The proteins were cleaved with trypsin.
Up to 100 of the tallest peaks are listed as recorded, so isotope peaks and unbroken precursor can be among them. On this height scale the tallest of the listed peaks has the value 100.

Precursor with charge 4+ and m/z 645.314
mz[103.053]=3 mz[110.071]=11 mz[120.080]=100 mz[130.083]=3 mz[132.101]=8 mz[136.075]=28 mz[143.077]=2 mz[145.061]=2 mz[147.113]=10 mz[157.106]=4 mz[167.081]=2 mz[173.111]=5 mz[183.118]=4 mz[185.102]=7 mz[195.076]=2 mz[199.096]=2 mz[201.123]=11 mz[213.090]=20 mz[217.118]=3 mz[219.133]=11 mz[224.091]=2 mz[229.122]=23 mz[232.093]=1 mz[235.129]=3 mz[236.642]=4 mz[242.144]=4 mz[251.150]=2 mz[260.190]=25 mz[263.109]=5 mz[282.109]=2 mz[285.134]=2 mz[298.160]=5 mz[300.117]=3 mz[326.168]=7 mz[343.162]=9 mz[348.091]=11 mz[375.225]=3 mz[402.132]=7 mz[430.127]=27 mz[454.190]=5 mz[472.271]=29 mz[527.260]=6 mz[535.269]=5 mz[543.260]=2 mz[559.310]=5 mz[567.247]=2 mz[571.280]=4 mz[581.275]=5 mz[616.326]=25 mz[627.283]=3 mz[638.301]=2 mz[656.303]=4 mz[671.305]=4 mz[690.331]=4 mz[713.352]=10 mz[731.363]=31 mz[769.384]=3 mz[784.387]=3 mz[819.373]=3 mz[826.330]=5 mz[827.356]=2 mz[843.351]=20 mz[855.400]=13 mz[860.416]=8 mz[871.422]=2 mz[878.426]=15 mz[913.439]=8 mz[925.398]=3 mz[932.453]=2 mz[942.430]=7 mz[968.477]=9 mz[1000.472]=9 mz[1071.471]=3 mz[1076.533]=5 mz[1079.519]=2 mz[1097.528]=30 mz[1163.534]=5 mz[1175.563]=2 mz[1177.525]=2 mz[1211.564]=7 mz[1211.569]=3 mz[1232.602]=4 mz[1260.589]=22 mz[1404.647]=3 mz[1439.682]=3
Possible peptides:
1. LDNPSGSLEFHLEYVFNGSPDIK (99%)
Monoisotopic mass: 2577.2387 Da
Explained intensity: 43%
Cleavages seen: 11 of 22
Observed mass: 2577.227 Da
Ions assigned: 110.071 -> Imm-H, 120.080 -> Imm-F, 136.075 -> Imm-Y, 145.061 -> SG internal, 147.113 -> y1, 201.123 -> a2, 229.122 -> b2, 232.093 -> SGS internal, 236.642 -> y4^2+, 251.150 -> HL internal, 282.109 -> SPD-18 internal, 285.134 -> FH internal, 300.117 -> SPD internal, 343.162 -> b3, 375.225 -> y3, 472.271 -> y4, 527.260 -> LEFH internal, 543.260 -> HLEY internal, 559.310 -> y5, 567.247 -> b6-17, 616.326 -> y6, 671.305 -> b7, 713.352 -> y7-17, 784.387 -> b8, 860.416 -> y8-17, 913.439 -> b9, 1175.563 -> y21^2+, 1439.682 -> b13